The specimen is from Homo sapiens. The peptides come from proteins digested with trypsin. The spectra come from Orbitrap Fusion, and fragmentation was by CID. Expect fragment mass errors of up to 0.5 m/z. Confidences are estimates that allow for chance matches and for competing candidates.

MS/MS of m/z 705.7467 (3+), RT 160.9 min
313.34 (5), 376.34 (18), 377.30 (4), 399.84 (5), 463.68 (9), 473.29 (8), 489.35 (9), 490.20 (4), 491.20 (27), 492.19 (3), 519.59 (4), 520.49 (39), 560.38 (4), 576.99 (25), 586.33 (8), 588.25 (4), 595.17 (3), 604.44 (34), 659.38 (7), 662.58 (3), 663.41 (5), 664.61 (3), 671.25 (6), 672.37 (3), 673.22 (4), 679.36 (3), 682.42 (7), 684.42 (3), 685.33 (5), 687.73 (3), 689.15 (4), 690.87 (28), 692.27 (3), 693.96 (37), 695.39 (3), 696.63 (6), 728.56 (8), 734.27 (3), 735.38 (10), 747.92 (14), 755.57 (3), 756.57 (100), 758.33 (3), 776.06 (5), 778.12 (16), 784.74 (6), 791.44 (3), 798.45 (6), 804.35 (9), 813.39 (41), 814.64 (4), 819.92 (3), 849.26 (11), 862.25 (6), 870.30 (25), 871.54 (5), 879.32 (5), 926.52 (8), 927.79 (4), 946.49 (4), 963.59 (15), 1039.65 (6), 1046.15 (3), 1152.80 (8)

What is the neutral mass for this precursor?
2114.218 Da, where the mass equals 3 times (m/z − 1.00728).

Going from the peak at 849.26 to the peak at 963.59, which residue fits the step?
For a gap of 114.33, the match is asparagine (N), with residue mass 114.04.

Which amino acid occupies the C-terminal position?
Lysine, K.

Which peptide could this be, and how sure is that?
[TMT6plex]-VADK[Acetyl]IQLINNMLDK[TMT6plex] (almost certain)

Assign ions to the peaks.
- 376.34: y(1)+
- 377.30: y(1)+ 13C
- 463.68: b(6)++
- 491.20: y(2)+
- 492.19: y(2)+ 13C
- 520.49: b(7)++
- 576.99: b(8)++
- 586.33: y(3)-H2O+ or y(8)-H2O++
- 604.44: y(3)+
- 659.38: y(9)++
- 685.33: b(4)+
- 690.87: b(10)++
- 735.38: y(4)+
- 747.92: b(11)-NH3++ or b(11)-H2O++
- 756.57: b(11)++
- 798.45: b(5)+
- 804.35: b(12)-H2O++ or b(12)-NH3++
- 813.39: b(12)++
- 849.26: y(5)+
- 870.30: b(13)++
- 926.52: b(6)+
- 963.59: y(6)+
- 1039.65: b(7)+
- 1152.80: b(8)+